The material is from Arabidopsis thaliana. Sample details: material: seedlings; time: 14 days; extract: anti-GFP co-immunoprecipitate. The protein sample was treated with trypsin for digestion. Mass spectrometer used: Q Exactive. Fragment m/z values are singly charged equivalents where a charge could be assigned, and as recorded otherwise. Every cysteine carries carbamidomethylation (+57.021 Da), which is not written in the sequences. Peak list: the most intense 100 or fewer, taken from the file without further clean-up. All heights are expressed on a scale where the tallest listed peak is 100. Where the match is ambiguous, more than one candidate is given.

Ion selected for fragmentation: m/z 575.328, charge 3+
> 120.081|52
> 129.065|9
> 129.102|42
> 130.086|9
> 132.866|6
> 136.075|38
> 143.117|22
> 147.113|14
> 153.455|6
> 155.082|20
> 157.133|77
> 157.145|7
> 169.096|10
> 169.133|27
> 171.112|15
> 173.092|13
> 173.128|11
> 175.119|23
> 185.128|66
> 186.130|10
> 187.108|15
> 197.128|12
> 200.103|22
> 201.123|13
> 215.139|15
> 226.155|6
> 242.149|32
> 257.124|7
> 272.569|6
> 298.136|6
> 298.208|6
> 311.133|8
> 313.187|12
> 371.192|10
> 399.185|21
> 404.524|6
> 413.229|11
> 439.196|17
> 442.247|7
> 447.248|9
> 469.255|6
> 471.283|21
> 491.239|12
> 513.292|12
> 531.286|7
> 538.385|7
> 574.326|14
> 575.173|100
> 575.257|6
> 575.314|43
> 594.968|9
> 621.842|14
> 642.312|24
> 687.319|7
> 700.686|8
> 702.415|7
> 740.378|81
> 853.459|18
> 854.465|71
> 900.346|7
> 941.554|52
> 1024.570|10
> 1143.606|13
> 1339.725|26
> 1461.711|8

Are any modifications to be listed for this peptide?
The answer is no.

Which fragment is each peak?
y1 at 175.119, y6 at 702.415, y9 at 941.554, y9++ at 471.283, y11 at 1143.606, y12++ at 621.842, y13 at 1339.725, b2 at 185.128, b3 at 298.208, a2 at 157.133, int IAQ at 313.187, int SPVS at 371.192, int PVSD at 399.185, b2 iso1 at 186.130

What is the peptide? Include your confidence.
- AILSPVSDPAASIAQKR | 99%

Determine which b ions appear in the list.
b2 and b3.

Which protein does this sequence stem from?
Pyruvate, phosphate dikinase 1, chloroplastic (PPDK, O23404), residues 76 to 92; number of other genes with the same peptide: 2.

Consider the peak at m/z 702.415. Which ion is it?
m/z 702.415 is labelled y6, which refers to the last 6 residues (SIAQKR), charge 1+.